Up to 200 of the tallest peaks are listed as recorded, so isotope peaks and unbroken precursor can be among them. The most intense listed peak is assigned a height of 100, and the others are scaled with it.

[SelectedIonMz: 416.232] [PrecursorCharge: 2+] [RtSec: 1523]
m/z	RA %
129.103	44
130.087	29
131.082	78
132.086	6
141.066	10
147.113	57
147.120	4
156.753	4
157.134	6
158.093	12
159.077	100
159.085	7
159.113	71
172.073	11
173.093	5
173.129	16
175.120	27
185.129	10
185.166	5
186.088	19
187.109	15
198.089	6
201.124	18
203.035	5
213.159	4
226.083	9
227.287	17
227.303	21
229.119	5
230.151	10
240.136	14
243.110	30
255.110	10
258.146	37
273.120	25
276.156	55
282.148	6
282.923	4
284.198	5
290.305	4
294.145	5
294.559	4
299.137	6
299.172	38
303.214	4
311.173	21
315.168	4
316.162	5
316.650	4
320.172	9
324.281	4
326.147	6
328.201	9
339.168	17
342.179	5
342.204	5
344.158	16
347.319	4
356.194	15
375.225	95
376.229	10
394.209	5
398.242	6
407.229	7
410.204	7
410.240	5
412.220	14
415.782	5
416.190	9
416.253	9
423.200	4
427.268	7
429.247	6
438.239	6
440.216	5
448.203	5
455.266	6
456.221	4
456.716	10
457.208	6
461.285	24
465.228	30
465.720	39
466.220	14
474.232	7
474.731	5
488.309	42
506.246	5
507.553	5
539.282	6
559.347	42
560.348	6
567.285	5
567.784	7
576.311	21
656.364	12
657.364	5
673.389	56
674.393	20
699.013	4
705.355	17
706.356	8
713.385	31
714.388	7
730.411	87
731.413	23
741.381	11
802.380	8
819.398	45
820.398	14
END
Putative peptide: TGNAIVEK (prob. 99%)
Molecular formula: C35H62N10O13; Matched intensity: 61%; Bonds covered: 7 of 7; Residues whose order the peaks leave open: none
Fragment ions: [(129.103, "y1-H2O"), (130.087, "y1-NH3"), (131.082, "a2"), (132.086, "a2 M+1"), (141.066, "b2-H2O"), (147.113, "y1"), (157.134, "internal-AI-CO"), (158.093, "internal-NA-CO"), (159.077, "b2"), (172.073, "internal-GN"), (185.129, "internal-AI"), (185.166, "internal-IV-CO"), (186.088, "internal-NA"), (201.124, "internal-VE-CO"), (213.159, "internal-IV"), (229.119, "internal-VE"), (243.110, "internal-GNA"), (255.110, "b3-H2O"), (258.146, "y2-H2O"), (273.120, "b3"), (276.156, "y2"), (284.198, "internal-AIV"), (299.172, "internal-NAI"), (316.162, "a4"), (326.147, "b4-H2O"), (342.204, "internal-IVE"), (344.158, "b4"), (356.194, "internal-GNAI"), (375.225, "y3"), (376.229, "y3 M+1"), (398.242, "internal-NAIV"), (407.229, "precursor-H2O++"), (440.216, "b5-NH3"), (488.309, "y4"), (539.282, "b6-NH3"), (559.347, "y5"), (560.348, "y5 M+1"), (656.364, "y6-NH3"), (657.364, "y6-NH3 M+1"), (673.389, "y6"), (674.393, "y6 M+1"), (713.385, "y7-NH3"), (714.388, "y7-NH3 M+1"), (730.411, "y7"), (731.413, "y7 M+1")]

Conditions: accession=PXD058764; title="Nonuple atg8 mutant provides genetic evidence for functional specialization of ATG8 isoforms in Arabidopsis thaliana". Organism(s): Arabidopsis thaliana. Sample details: strain: Col-0; material: seedlings, 7-day-old; extract: streptavidin pull-down of biotinylated proteins, on-bead trypsin digest. Digested with trypsin. The instrument in this experiment was Orbitrap Exploris 480; ions were fragmented by HCD.